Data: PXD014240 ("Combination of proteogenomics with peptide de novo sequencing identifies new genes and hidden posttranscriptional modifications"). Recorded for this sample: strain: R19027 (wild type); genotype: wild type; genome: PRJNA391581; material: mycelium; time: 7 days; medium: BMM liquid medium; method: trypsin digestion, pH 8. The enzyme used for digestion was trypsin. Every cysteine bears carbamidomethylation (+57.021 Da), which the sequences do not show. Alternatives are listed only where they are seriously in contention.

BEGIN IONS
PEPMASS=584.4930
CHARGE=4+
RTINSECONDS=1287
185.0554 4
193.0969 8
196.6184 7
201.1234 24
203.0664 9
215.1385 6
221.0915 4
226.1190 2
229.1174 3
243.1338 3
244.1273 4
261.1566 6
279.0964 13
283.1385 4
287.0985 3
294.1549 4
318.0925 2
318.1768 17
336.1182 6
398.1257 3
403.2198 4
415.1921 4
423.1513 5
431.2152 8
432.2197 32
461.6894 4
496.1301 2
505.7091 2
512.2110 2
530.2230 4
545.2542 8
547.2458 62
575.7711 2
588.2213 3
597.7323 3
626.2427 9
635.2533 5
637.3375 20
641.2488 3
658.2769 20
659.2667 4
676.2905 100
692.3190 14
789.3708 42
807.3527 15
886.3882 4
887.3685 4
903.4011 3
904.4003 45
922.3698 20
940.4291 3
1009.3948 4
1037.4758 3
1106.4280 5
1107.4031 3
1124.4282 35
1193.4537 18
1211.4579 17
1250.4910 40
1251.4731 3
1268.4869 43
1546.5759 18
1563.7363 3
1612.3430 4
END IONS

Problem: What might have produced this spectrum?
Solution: {"GVHHNFDDSDSGYDLEDNGNK": "firm"}

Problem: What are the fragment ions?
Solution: 261.1566 y2; 318.1768 y3; 432.2197 y4; 547.2458 y5; 676.2905 y6; 789.3708 y7; 904.4003 y8; 294.1549 b3; 431.2152 b4; 545.2542 b5; 692.3190 b6; 807.3527 b7; 922.3698 b8; 461.6894 b8^2+; 1009.3948 b9; 1124.4282 b10; 1211.4579 b11; 1268.4869 b12; 1546.5759 b14; 635.2533 b17^3+; 244.1273 y2-NH3; 415.1921 y4-NH3; 530.2230 y5-NH3; 658.2769 y6-H2O; 659.2667 y6-NH3; 886.3882 y8-H2O; 887.3685 y8-NH3; 1106.4280 b10-H2O; 1107.4031 b10-NH3; 1193.4537 b11-H2O; 597.7323 b11-NH3^2+; 1250.4910 b12-H2O; 1251.4731 b12-NH3; 626.2427 b12-NH3^2+; 403.2198 a4; 185.0554 internal DS-H2O; 193.0969 internal GY-CO; 201.1234 internal DL-CO; 203.0664 internal DS; 215.1385 internal LE-CO; 221.0915 internal GY; 229.1174 internal DL; 243.1338 internal LE; 279.0964 internal YD; 287.0985 internal DNG; 318.0925 internal DDS; 336.1182 internal GYD; 423.1513 internal DSGY

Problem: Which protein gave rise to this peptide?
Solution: Protein phosphatase 2C homolog 2 (SMACR_06516, A0A8S8ZGC1), residues 331 to 351.

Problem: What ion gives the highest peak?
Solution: The ion at m/z 676.2905 is y6, corresponding to the last 6 residues (EDNGNK), charge 1+.